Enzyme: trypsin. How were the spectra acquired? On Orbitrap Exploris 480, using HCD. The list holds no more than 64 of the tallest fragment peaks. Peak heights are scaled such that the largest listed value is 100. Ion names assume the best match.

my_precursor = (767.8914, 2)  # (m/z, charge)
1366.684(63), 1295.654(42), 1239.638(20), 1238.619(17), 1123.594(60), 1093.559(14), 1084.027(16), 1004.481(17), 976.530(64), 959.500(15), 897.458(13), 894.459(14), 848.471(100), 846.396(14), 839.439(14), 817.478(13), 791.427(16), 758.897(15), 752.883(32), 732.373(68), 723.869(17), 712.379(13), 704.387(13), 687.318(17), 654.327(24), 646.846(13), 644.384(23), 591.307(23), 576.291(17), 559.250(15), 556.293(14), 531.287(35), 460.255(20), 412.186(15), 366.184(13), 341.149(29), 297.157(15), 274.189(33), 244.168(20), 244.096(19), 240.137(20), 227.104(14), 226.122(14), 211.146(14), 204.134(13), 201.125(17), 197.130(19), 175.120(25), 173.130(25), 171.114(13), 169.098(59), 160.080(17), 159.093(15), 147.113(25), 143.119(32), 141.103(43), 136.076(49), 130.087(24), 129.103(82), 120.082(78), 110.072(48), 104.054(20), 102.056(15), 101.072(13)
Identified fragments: 175.12 -> y1 +R, 274.19 -> y2 +V, 460.26 -> y4 +GE, 531.29 -> y5 +A, 644.38 -> y6 +L, 848.47 -> y8 +GF, 976.53 -> y9 +Q, 1123.59 -> y10 +F, 1238.62 -> y11 +D, 1295.65 -> y12 +G, 1366.68 -> y13 +A, 732.37 -> y14++ +P, 169.10 -> b2 +AP, 240.14 -> b3 +A, 297.16 -> b4 +G, 412.19 -> b5 +D, 559.25 -> b6 +F, 687.32 -> b7 +Q, 1004.48 -> b10 +GFL, 959.50 -> y9-NH3, 723.87 -> y14-NH3++, 141.10 -> a2, 758.90 -> precursor-H2O++, 226.12 -> int PAG, 244.10 -> int AGD, 341.15 -> int PAGD, 101.07 -> immonium Q, 102.06 -> immonium E, 120.08 -> immonium F
Top hit: APAGDFQGFLAGEVR 0.99
Mods: none
Chemical formula: C69H103N19O21
Mass error: +6.9 ppm
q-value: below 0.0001
Precursor neutral mass: 1533.768 Da
Stretches of unproven order: G8-F9, G12-E13